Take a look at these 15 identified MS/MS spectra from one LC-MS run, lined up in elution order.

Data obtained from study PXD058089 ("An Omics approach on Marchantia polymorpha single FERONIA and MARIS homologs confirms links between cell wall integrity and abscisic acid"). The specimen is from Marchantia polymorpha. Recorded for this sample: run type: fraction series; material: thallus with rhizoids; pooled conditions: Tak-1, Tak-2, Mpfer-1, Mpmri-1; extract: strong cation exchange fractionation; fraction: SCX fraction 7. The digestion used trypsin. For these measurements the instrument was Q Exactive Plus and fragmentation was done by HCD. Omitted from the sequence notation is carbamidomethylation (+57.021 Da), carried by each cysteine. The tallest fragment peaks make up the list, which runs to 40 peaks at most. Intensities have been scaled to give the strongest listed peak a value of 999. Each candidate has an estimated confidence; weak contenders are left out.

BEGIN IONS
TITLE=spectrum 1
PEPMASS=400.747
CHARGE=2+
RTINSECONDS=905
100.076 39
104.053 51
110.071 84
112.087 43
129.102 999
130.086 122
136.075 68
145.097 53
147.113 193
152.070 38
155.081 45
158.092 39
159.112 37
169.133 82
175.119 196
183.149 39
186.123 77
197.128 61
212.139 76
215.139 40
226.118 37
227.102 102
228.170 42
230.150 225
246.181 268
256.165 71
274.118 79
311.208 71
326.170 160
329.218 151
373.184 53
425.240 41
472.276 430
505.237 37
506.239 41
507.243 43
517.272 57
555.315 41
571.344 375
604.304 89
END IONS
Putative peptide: TKVPEVK
Reliability: 0.99
Theoretical neutral mass: 799.4804 Da
Bond coverage: 4 of 6
Labelled peaks:
129.102: y1-H2O
130.086: y1-NH3
147.113: y1
169.133: int. VP-CO
197.128: int. VP
212.139: b2-H2O
227.102: int. PE
228.170: y2-H2O
230.150: b2
246.181: y2
311.208: b3-H2O
326.170: int. VPE
329.218: b3
425.240: int. VPEV
472.276: y4
555.315: b5
571.344: y5

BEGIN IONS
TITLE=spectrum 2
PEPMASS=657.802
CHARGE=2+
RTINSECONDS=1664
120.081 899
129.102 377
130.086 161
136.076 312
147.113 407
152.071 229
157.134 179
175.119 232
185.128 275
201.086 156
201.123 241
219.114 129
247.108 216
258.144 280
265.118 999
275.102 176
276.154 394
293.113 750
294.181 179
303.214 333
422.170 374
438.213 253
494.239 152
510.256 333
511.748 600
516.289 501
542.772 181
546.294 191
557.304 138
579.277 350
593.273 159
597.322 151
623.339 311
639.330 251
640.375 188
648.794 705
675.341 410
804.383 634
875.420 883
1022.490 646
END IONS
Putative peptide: EYFAEEQDRK
Reliability: 0.99
Theoretical neutral mass: 1313.5888 Da
Bond coverage: 7 of 9
Labelled peaks:
120.081: Imm-F
129.102: y1-H2O
130.086: y1-NH3
136.076: Imm-Y
147.113: y1
201.086: int. AE
219.114: int. FA
265.118: a2
275.102: b2-H2O
293.113: b2
303.214: y2
422.170: b3-H2O
438.213: y7(2+)
511.748: y8(2+)
546.294: y4
648.794: prec-H2O(2+)
675.341: y5
804.383: y6
875.420: y7
1022.490: y8

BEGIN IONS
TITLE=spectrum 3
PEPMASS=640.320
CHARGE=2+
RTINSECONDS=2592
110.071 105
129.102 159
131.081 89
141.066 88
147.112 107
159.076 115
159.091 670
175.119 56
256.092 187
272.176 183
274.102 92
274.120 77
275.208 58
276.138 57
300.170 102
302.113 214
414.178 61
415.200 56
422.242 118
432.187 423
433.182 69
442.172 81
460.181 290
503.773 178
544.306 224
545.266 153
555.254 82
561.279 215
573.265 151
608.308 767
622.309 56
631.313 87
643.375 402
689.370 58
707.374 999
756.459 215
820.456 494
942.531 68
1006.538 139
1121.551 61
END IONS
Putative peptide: GTDWIVGEM[+15.9949]KK
Reliability: 0.99
Theoretical neutral mass: 1278.6278 Da
Bond coverage: 8 of 10
Labelled peaks:
129.102: y1-H2O
131.081: a2
141.066: b2-H2O
147.112: y1
159.076: b2
159.091: Imm-W
256.092: b3-H2O
272.176: int. WI-CO
274.102: b3
274.120: int. DW-CO
275.208: y2
276.138: int. M[+15.9949]K
300.170: int. WI
302.113: int. DW
422.242: y3
432.187: a4
442.172: b4-H2O
460.181: b4
503.773: y8(2+)
544.306: y5-CH4SO
555.254: b5-H2O
561.279: y9(2+)
573.265: b5
608.308: y5
631.313: prec-H2O(2+)
643.375: y6-CH4SO
689.370: y6-H2O
707.374: y6
756.459: y7-CH4SO
820.456: y7
1006.538: y8
1121.551: y9

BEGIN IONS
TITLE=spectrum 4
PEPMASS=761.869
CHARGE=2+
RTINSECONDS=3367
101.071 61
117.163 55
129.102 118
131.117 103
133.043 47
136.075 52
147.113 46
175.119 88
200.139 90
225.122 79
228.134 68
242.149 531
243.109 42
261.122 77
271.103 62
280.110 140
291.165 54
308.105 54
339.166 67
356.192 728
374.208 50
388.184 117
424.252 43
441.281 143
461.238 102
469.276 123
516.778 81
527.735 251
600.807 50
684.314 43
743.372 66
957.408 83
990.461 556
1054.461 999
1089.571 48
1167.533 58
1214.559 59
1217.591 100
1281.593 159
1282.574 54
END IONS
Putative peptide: LQNLPGSEM[+15.9949]GGFTR
Reliability: 0.90
Theoretical neutral mass: 1521.7246 Da
Bond coverage: 6 of 13
Labelled peaks:
101.071: Imm-Q
175.119: y1
200.139: int. NL-CO
225.122: b2-NH3
228.134: int. NL
242.149: b2
243.109: int. QN
339.166: b3-NH3
356.192: b3
441.281: a4
469.276: b4
527.735: y10(2+)
684.314: y6
957.408: y9
990.461: y10-CH4SO
1054.461: y10
1217.591: y12-CH4SO
1281.593: y12

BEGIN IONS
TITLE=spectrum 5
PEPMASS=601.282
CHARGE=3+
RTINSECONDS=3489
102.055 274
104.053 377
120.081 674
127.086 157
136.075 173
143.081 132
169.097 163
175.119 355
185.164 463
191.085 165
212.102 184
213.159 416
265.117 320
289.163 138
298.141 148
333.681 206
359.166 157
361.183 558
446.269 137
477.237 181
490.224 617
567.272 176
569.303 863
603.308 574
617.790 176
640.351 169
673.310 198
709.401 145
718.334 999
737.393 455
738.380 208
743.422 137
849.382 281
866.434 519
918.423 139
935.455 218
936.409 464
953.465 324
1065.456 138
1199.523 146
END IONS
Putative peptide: SDRPLPAESMDLEGER
Reliability: 0.99
Theoretical neutral mass: 1800.8312 Da
Bond coverage: 11 of 15
Labelled peaks:
102.055: Imm-E
104.053: Imm-M
169.097: int. PA
175.119: y1
298.141: int. PAE
333.681: b6(2+)
359.166: b3
361.183: y3
477.237: b9(2+)
490.224: y4
569.303: b5
603.308: y5
709.401: a7
718.334: y6
737.393: b7
849.382: y7
866.434: b8
935.455: b9-H2O
936.409: y8
953.465: b9
1065.456: y9
1199.523: b11

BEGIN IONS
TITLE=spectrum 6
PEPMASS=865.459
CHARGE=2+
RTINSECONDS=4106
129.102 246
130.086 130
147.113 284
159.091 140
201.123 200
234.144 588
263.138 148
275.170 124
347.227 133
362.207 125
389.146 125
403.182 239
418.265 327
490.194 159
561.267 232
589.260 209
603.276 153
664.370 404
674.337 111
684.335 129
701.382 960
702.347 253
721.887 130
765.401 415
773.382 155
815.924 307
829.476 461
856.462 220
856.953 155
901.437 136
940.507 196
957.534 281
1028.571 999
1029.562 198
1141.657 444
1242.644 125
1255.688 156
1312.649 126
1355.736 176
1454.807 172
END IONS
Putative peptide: VTSDWLAQKPADALSK
Reliability: 0.99
Theoretical neutral mass: 1728.9046 Da
Bond coverage: 13 of 15
Labelled peaks:
129.102: y1-H2O
130.086: y1-NH3
147.113: y1
159.091: Imm-W
201.123: b2
234.144: y2
347.227: y3
389.146: int. SDW
403.182: b4
418.265: y4
490.194: int. TSDW
561.267: a5
589.260: b5
664.370: y12(2+)
684.335: b6-H2O
701.382: y7
702.347: b6
721.887: y13(2+)
765.401: y14(2+)
773.382: b7
815.924: y15(2+)
829.476: y8
901.437: b8
940.507: y9-NH3
957.534: y9
1028.571: y10
1141.657: y11
1312.649: b12

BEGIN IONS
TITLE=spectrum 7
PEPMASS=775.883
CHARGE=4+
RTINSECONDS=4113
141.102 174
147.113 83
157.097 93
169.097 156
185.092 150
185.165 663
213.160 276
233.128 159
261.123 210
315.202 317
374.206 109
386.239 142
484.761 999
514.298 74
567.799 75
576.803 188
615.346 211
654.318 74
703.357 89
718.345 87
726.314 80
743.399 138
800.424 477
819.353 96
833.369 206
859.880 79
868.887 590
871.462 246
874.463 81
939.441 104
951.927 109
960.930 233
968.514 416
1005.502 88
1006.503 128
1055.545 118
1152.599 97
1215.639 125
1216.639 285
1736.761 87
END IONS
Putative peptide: LVPYLSKEEDKDMDVDAPSPAGQTQAPAK
Reliability: 0.90
Theoretical neutral mass: 3099.5070 Da
Bond coverage: 13 of 28
Labelled peaks:
141.102: int. AP-CO
147.113: y1
157.097: int. PS-CO
169.097: int. AP
185.092: int. PS
185.165: a2
213.160: b2
233.128: int. PY-CO
261.123: int. PY
315.202: y3
374.206: int. PYL
386.239: y4
484.761: y10(2+)
514.298: y5
567.799: y12-H2O(2+)
576.803: y12(2+)
615.346: y6
743.399: y7
800.424: y8
871.462: y9
939.441: b16(2+)
968.514: y10
1055.545: y11
1152.599: y12

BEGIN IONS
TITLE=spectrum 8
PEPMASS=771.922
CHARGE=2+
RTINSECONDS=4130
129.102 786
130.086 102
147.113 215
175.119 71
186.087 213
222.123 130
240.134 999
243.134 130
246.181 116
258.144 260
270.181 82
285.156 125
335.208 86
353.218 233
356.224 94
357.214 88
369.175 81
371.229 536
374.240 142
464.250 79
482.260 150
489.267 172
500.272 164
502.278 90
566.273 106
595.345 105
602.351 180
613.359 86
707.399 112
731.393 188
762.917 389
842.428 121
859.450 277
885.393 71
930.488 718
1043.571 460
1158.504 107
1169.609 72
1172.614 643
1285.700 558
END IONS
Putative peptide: EKIELAQELDQVK
Reliability: 0.99
Theoretical neutral mass: 1541.8301 Da
Bond coverage: 12 of 12
Labelled peaks:
129.102: y1-H2O
130.086: y1-NH3
147.113: y1
240.134: b2-H2O
243.134: int. IE
246.181: y2
258.144: b2
353.218: b3-H2O
357.214: y3-NH3
371.229: b3
374.240: y3
482.260: b4-H2O
489.267: y4
500.272: b4
595.345: b5-H2O
602.351: y5
613.359: b5
707.399: y12(2+)
731.393: y6
762.917: prec-H2O(2+)
842.428: y7-NH3
859.450: y7
930.488: y8
1043.571: y9
1169.609: b10
1172.614: y10
1285.700: y11

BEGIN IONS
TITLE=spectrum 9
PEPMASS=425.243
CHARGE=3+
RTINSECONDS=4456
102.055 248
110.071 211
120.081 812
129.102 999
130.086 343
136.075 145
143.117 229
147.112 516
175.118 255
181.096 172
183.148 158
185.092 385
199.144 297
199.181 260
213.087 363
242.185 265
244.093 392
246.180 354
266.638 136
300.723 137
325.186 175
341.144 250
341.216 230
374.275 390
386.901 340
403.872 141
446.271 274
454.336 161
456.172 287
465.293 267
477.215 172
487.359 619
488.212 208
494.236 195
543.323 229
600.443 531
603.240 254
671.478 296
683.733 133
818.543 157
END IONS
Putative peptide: DPDQFALLKVK
Reliability: 0.99
Theoretical neutral mass: 1272.7078 Da
Bond coverage: 9 of 10
Labelled peaks:
120.081: Imm-F
129.102: y1-H2O
130.086: y1-NH3
147.112: y1
185.092: a2
213.087: b2
242.185: int. LK
244.093: int. DQ
246.180: y2
300.723: y5(2+)
341.144: int. PDQ
374.275: y3
386.901: y10(3+)
454.336: int. LLKV
456.172: b4
465.293: y8-NH3(2+)
487.359: y4
488.212: int. PDQF
600.443: y5
603.240: b5
671.478: y6
818.543: y7

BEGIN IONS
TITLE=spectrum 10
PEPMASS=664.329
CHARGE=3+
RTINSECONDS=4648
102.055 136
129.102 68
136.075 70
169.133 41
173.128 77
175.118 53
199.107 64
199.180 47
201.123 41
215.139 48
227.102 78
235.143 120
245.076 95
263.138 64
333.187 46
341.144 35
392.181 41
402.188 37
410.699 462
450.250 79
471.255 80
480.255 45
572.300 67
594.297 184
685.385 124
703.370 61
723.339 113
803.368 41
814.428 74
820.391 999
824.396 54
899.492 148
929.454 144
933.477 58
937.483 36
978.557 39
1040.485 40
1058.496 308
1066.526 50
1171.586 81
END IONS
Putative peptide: KDGAVTLEDELPENFASR
Reliability: 0.99
Theoretical neutral mass: 1989.9643 Da
Bond coverage: 12 of 17
Labelled peaks:
102.055: Imm-E
173.128: int. VT-CO
175.118: y1
201.123: int. VT
215.139: int. TL
227.102: b2-NH3
245.076: int. ED
333.187: y3
341.144: int. PEN
402.188: y7-NH3(2+)
410.699: y7(2+)
471.255: b5
480.255: y4
572.300: b6
594.297: y5
685.385: b7
723.339: y6
803.368: y7-NH3
814.428: b8
820.391: y7
929.454: b9
933.477: y8
1040.485: b10-H2O
1058.496: b10
1171.586: b11
Probable second peptide in the scan: VYEIMAM[+15.9949]ALSGK [z=2] - b2 263.138, b3 392.181, y8 824.396, y9 937.483, y10 1066.526

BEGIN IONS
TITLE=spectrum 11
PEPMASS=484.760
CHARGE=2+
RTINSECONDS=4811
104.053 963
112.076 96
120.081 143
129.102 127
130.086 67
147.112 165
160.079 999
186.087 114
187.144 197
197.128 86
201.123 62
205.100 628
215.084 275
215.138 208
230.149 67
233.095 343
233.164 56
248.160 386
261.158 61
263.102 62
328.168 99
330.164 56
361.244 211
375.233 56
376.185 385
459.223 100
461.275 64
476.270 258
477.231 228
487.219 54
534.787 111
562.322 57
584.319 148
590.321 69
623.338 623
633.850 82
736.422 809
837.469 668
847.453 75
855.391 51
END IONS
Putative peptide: MTLFDITK
Reliability: 0.99
Theoretical neutral mass: 967.5049 Da
Bond coverage: 7 of 7
Labelled peaks:
104.053: Imm-M
120.081: Imm-F
129.102: y1-H2O
130.086: y1-NH3
147.112: y1
187.144: int. TL-CO
197.128: int. TL-H2O
205.100: a2
215.084: b2-H2O
215.138: int. TL
230.149: y2-H2O
233.095: b2
233.164: int. LF-CO
248.160: y2
261.158: int. LF
263.102: int. FD
328.168: b3-H2O
330.164: int. DIT
361.244: y3
376.185: int. LFD
476.270: y4
477.231: int. TLFD
623.338: y5
736.422: y6
837.469: y7

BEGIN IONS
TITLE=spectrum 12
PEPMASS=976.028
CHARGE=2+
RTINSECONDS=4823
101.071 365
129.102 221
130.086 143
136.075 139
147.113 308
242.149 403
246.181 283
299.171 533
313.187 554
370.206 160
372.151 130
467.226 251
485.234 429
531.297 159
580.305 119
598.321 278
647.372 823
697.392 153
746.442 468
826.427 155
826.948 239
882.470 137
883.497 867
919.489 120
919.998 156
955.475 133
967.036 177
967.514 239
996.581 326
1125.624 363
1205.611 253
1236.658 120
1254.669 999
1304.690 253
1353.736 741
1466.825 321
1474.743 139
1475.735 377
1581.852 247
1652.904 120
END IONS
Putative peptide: LGQADLVEEIHVGSGSIVK
Reliability: 0.99
Theoretical neutral mass: 1950.0422 Da
Bond coverage: 13 of 18
Labelled peaks:
101.071: Imm-Q
129.102: y1-H2O
130.086: y1-NH3
147.113: y1
246.181: y2
299.171: b3
370.206: b4
372.151: int. GQAD
467.226: b5-H2O
485.234: b5
580.305: b6-H2O
598.321: b6
647.372: y7
697.392: b7
746.442: y8
826.427: b8
826.948: y16(2+)
882.470: y17-NH3(2+)
883.497: y9
919.489: y18(2+)
919.998: y18(2+) 13C
955.475: b9
967.036: prec-H2O(2+)
967.514: prec-NH3(2+)
996.581: y10
1125.624: y11
1205.611: b11
1236.658: y12-H2O
1254.669: y12
1304.690: b12
1353.736: y13
1466.825: y14
1581.852: y15
1652.904: y16

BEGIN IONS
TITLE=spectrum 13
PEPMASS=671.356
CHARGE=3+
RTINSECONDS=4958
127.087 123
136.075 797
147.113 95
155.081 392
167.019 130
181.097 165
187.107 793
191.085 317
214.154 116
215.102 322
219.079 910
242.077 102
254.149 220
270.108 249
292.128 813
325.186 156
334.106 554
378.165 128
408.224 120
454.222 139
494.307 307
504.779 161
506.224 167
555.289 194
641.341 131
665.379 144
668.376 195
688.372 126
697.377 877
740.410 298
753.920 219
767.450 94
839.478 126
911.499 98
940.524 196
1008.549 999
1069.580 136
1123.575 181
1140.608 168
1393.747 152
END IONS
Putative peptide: DVYQIPGVAETVVM[+15.9949]PHIK
Reliability: 0.99
Theoretical neutral mass: 2011.0448 Da
Bond coverage: 11 of 17
Labelled peaks:
127.087: int. PG-CO
136.075: Imm-Y
147.113: y1
155.081: int. PG
187.107: a2
215.102: b2
254.149: int. PGV
292.128: int. YQ
325.186: int. PGVA
378.165: b3
494.307: y4
506.224: b4
641.341: y5
665.379: y13-CH4SO(2+)
688.372: y13-H2O(2+)
697.377: y13(2+)
740.410: y6
753.920: y14(2+)
839.478: y7
940.524: y8
1123.575: y10-NH3
1140.608: y10
1393.747: y13
Probable second peptide in the scan: M[+15.9949]ADPGSVLFNFK [z=2] - b2 219.079, b3 334.106, y3 408.224, y4 555.289, y5 668.376, y8 911.499, y9 1008.549

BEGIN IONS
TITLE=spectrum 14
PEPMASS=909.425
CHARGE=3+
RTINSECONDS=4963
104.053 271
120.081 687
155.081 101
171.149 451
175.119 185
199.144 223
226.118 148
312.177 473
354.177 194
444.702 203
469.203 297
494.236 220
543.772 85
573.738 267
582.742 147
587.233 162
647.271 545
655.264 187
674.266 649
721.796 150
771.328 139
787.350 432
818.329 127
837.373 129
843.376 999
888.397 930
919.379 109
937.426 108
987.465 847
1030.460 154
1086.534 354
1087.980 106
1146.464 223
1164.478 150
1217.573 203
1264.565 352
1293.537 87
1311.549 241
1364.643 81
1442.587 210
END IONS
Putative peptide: VVPGAQDGEYTSGTFMVVTLSCDHR
Reliability: 0.99
Theoretical neutral mass: 2725.2476 Da
Bond coverage: 14 of 24
Labelled peaks:
104.053: Imm-M
120.081: Imm-F
155.081: int. PG
171.149: a2
175.119: y1
199.144: b2
226.118: int. PGA
312.177: y2
354.177: int. PGAQ
444.702: y7(2+)
469.203: int. PGAQD
494.236: y8(2+)
543.772: y9(2+)
587.233: y4
674.266: y5
787.350: y6
843.376: y23(3+)
888.397: y7
937.426: y16(2+)
987.465: y8
1030.460: y18(2+)
1086.534: y9
1087.980: y19(2+)
1217.573: y10
1264.565: y23(2+)
1364.643: y11

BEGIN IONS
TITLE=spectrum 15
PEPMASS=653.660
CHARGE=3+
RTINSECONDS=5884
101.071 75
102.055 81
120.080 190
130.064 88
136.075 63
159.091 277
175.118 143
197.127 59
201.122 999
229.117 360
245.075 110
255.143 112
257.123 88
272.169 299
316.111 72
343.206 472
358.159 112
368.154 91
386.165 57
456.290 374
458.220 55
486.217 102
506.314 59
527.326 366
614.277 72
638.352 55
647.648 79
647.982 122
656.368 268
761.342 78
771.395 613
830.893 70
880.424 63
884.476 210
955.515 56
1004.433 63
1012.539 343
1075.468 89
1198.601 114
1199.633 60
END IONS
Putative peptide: DIEGAQFWGALDEALAPR
Reliability: 0.99
Theoretical neutral mass: 1957.9534 Da
Bond coverage: 15 of 17
Labelled peaks:
101.071: Imm-Q
102.055: Imm-E
120.080: Imm-F
159.091: Imm-W
175.118: y1
201.122: a2
229.117: b2
245.075: int. DE
255.143: y2-NH3
257.123: int. GAQ
272.169: y2
316.111: int. DEA
343.206: y3
358.159: b3
386.165: int. EGAQ
456.290: y4
458.220: a5
486.217: b5
527.326: y5
614.277: b6
638.352: y6-H2O
647.648: prec-H2O(3+)
647.982: prec-NH3(3+)
656.368: y6
761.342: b7
771.395: y7
884.476: y8
955.515: y9
1004.433: b9
1012.539: y10
1075.468: b10
1198.601: y11